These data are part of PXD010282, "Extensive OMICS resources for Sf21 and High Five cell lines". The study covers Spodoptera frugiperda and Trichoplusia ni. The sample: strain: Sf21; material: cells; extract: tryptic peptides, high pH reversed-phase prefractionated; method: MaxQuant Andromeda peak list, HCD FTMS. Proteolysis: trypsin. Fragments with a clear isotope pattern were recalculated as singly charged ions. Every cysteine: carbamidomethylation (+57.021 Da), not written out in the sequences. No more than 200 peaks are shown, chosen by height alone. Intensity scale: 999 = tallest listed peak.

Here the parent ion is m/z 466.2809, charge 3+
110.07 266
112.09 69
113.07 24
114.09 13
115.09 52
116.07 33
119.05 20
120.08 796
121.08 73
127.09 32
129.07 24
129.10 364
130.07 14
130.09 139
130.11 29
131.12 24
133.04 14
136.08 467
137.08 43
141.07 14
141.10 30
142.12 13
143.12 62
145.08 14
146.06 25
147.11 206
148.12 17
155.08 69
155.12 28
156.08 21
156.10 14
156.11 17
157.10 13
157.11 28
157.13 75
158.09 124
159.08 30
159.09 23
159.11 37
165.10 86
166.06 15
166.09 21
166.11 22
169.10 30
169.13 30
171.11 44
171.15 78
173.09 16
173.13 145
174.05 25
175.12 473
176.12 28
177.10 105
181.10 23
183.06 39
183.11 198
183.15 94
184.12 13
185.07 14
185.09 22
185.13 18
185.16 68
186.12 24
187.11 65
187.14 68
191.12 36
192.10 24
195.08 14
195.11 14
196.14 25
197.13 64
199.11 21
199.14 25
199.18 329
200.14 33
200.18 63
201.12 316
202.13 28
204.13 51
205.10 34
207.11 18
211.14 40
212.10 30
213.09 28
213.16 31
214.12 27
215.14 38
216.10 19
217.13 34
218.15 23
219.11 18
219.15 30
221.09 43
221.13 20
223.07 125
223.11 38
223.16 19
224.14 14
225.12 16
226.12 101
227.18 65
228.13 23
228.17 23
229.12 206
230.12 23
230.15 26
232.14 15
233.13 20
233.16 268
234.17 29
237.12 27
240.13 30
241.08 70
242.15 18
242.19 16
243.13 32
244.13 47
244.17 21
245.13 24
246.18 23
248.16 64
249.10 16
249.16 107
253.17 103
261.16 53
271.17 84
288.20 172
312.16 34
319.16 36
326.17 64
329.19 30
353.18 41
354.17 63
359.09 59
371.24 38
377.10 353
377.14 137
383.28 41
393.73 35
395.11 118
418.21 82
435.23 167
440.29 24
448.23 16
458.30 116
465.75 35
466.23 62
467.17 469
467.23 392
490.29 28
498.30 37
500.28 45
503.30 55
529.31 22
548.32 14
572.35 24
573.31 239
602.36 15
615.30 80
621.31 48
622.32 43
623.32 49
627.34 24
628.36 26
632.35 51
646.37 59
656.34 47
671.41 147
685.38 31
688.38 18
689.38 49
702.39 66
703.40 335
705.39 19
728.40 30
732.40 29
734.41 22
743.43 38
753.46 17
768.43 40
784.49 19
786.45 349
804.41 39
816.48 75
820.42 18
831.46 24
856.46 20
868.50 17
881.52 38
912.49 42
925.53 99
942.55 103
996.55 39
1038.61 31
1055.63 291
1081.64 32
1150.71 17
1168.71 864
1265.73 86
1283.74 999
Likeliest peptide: LDIIRPSVSQIR
Estimated confidence: confident, 99%
Mods: none
Formula: C61H109N19O18
Cleavages seen: 9 of 11
Marked peaks:
m/z 175.12: y1 +R
m/z 288.20: y2 +I
m/z 503.30: y4 +SQ
m/z 602.36: y5 +V
m/z 786.45: y7 +PS
m/z 393.73: y7^2+
m/z 942.55: y8 +R
m/z 1055.63: y9 +I
m/z 1168.71: y10 +I
m/z 1283.74: y11 +D
m/z 229.12: b2 +LD
m/z 157.11: y1-H2O
m/z 158.09: y1-NH3
m/z 271.17: y2-NH3
m/z 768.43: y7-H2O
m/z 925.53: y8-NH3
m/z 1038.61: y9-NH3
m/z 1150.71: y10-H2O
m/z 1265.73: y11-H2O
m/z 201.12: a2
m/z 383.28: IIR internal
m/z 498.30: DIIR internal
m/z 112.09: immonium R-NH3
m/z 176.12: y1 iso1
m/z 202.13: a2 iso1
m/z 230.12: b2 iso1